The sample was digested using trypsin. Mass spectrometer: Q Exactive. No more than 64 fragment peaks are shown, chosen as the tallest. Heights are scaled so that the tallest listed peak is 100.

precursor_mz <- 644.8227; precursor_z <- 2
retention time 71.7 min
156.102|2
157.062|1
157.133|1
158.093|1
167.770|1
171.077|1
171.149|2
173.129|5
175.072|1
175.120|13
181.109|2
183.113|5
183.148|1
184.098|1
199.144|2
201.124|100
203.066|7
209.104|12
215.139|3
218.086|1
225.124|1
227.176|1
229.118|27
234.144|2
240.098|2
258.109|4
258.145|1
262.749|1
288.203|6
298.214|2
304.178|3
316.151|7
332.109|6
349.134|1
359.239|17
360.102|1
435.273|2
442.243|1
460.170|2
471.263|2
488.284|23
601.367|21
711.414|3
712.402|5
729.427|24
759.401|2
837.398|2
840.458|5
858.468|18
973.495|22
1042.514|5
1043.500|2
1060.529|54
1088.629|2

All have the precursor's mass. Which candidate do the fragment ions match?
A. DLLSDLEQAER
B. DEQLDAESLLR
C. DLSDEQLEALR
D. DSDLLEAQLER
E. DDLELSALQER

Answer: C, DLSDEQLEALR.

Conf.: 99%
What each peak is:
158.093	y(1)-NH3
175.072	int(SD-CO)
175.120	y(1)
201.124	a(2)
203.066	int(SD)
229.118	b(2)
240.098	int(EQ-H2O)
258.109	int(EQ)
288.203	y(2)
316.151	b(3)
332.109	int(SDE)
359.239	y(3)
460.170	int(SDEQ)
488.284	y(4)
601.367	y(5)
711.414	y(6)-H2O
712.402	y(6)-NH3
729.427	y(6)
840.458	y(7)-H2O
858.468	y(7)
973.495	y(8)
1042.514	y(9)-H2O
1043.500	y(9)-NH3
1060.529	y(9)